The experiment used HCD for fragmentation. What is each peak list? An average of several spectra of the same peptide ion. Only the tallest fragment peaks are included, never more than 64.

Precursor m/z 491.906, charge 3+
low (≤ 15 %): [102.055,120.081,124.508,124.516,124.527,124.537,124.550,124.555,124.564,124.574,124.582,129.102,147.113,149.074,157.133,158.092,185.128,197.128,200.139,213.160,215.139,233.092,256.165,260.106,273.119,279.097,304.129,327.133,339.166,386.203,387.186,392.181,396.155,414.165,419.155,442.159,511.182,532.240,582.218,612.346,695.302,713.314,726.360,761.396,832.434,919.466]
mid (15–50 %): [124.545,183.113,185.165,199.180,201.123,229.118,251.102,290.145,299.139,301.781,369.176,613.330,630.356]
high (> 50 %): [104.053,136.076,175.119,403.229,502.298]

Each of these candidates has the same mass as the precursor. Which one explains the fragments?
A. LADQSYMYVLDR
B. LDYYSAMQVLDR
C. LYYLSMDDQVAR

Answer: B

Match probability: 99%
Marked peaks: y1 (175.119), y2 (290.145), y3 (403.229), y4 (502.298), y5 (630.356), y6 (761.396), y7 (832.434), y8 (919.466), b2 (229.118), b3 (392.181), b6 (713.314), y1-NH3 (158.092), y2-NH3 (273.119), y3-NH3 (386.203), y5-H2O (612.346), y5-NH3 (613.330), b6-H2O (695.302), a2 (201.123), VL-CO internal (185.165), VL internal (213.160), YS-H2O internal (233.092), YS internal (251.102), MQ internal (260.106), DY internal (279.097), YY-CO internal (299.139), YY internal (327.133), YYS-H2O internal (396.155), YYS internal (414.165), DYY internal (442.159), immonium M (104.053), immonium Y (136.076)